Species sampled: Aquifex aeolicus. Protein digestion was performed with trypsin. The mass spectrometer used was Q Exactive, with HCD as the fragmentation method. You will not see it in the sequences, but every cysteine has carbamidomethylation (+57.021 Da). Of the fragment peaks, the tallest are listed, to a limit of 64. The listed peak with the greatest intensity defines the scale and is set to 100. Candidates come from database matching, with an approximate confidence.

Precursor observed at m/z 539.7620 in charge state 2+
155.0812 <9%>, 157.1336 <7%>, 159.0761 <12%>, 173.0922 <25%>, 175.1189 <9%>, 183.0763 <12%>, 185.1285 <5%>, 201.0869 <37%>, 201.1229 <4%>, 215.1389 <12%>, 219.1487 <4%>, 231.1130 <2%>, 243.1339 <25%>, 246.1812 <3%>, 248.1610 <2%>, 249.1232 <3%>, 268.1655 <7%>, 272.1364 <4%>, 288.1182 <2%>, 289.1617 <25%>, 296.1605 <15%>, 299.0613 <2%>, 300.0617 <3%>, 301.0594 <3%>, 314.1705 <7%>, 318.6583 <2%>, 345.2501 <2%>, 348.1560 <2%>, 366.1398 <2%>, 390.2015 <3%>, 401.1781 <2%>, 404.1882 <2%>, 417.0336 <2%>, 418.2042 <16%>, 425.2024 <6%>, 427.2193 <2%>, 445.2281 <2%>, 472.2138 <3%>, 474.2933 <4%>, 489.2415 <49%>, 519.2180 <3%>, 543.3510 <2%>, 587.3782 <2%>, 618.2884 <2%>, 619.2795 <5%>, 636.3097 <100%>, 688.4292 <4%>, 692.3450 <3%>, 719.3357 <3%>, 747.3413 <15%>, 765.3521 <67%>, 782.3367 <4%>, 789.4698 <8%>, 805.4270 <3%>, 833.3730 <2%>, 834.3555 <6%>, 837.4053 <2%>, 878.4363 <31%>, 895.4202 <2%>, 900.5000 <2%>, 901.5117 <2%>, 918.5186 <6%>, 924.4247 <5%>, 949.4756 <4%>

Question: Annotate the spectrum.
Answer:
y5: 636.3097
y6: 765.3521
y4: 489.2415
b2: 201.0869
y7: 878.4363
int. LE: 243.1339
y2: 289.1617
a2: 173.0922
y3: 418.2042
b3-H2O: 296.1605
y6-H2O: 747.3413
b2-H2O: 183.0763
int. LE-CO: 215.1389
y1: 175.1189
b3: 314.1705
int. AL-CO: 157.1336
b4-H2O: 425.2024
int. AL: 185.1285
y5-NH3: 619.2795
y2-NH3: 272.1364
y8: 949.4756
y4-NH3: 472.2138
int. LEF: 390.2015
int. EFA: 348.1560
y3-NH3: 401.1781
y5^2: 318.6583

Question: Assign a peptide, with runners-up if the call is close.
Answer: EALEFAENR 99%
Likely interfering peptide: SAETTLEVVK [z=2] - b2 159.0761, y2 246.1812, b3 288.1182, y3 345.2501, y4 474.2933, y5 587.3782, y7 789.4698, y8 918.5186